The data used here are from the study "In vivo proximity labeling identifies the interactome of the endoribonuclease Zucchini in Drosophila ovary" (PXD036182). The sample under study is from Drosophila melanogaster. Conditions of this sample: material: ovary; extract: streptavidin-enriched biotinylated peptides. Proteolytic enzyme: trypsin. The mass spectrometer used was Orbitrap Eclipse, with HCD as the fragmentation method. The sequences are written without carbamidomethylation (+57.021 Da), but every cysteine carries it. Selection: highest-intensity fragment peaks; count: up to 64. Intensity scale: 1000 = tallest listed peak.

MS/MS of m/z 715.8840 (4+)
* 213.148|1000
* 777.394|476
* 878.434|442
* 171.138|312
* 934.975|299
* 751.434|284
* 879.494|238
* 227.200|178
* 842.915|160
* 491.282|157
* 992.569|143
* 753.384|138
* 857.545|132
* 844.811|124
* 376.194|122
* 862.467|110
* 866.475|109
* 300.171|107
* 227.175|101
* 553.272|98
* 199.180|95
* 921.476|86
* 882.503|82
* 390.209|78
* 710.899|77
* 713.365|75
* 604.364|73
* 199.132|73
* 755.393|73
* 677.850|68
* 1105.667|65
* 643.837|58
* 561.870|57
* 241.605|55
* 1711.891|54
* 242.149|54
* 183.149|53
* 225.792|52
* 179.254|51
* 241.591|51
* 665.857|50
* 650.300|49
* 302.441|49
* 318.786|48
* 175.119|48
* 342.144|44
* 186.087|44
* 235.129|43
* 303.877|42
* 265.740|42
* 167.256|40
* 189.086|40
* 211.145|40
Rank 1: LRPDRVAMQDATAQMALLQFISSGLK
Assignment confidence: fairly confident, 90%
Modified residues: none
Elemental formula: C124H210N36O37S2
Calculated mass: 2859.5099 Da
Precursor error: -1.1 ppm
Bonds covered: 10 of 25
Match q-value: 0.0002
Protein: Aconitate hydratase, mitochondrial (mAcon1, Q9VIE8)
Residues: 98-123
Taxon: Drosophila melanogaster
Neutral mass: 2859.507 Da
Order not shown by the fragments: L1-T12, S22-K26
Labelled peaks:
* 175.119 = b3-18^2+
* 491.282 = y5
* 604.364 = y6
* 677.850 = b12^2+
* 713.365 = b13^2+
* 751.434 = y7
* 777.394 = b14^2+
* 842.915 = b15^2+
* 862.467 = y8-17
* 878.434 = b16^2+
* 879.494 = y8
* 934.975 = b17^2+
* 992.569 = y9
* 1105.667 = y10